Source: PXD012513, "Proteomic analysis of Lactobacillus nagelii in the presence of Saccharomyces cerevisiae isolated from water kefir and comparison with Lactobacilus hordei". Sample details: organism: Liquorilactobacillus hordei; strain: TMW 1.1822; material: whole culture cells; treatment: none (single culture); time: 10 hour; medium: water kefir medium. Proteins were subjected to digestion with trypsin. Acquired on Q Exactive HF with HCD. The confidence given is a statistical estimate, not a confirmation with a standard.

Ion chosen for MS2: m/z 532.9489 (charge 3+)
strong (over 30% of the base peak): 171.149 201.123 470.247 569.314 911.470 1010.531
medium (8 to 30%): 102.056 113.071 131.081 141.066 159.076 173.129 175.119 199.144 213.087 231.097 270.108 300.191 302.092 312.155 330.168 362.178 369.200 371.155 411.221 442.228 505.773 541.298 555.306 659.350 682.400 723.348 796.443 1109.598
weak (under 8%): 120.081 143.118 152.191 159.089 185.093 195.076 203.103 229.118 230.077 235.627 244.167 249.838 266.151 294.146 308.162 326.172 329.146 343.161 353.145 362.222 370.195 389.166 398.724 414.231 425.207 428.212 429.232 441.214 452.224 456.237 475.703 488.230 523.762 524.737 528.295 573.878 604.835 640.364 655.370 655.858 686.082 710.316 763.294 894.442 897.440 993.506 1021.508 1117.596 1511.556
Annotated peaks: y1 = 175.119 | y3 = 369.200 | y4 = 470.247 | y4++ = 235.627 | y5 = 569.314 | y6 = 682.400 | y7 = 796.443 | y7++ = 398.724 | y8 = 911.470 | y8++ = 456.237 | y9 = 1010.531 | y9++ = 505.773 | y10 = 1109.598 | y10++ = 555.306 | y11++ = 604.835 | y12++ = 655.370 | b2 = 159.076 | b4 = 389.166 | b5 = 488.230 | y8-NH3 = 894.442 | y9-NH3 = 993.506 | b2-H2O = 141.066 | b3-H2O = 270.108 | b4-H2O = 371.155 | a2 = 131.081 | internal VV-CO = 171.149 | internal TV-CO = 173.129 | internal VV = 199.144 | internal TV = 201.123 | internal TE-CO = 203.103 | internal TE-H2O = 213.087 | internal DN = 230.077 | internal TE = 231.097 | internal TVV = 300.191 | internal ETV-H2O = 312.155 | internal VDN = 329.146 | internal ETV = 330.168 | internal DNL = 343.161 | internal VVDN = 428.212 | internal ETVV = 429.232 | internal VDNL = 442.228 | Imm-E = 102.056
Sequence: GTETVVVDNLVTGHR (confidence 0.99)
Calculated monoisotopic mass: 1595.8267 Da
Bond coverage: 12 of 14
Protein match: UDP-glucose 4-epimerase (BSQ49_09970, A0A3Q8CA45)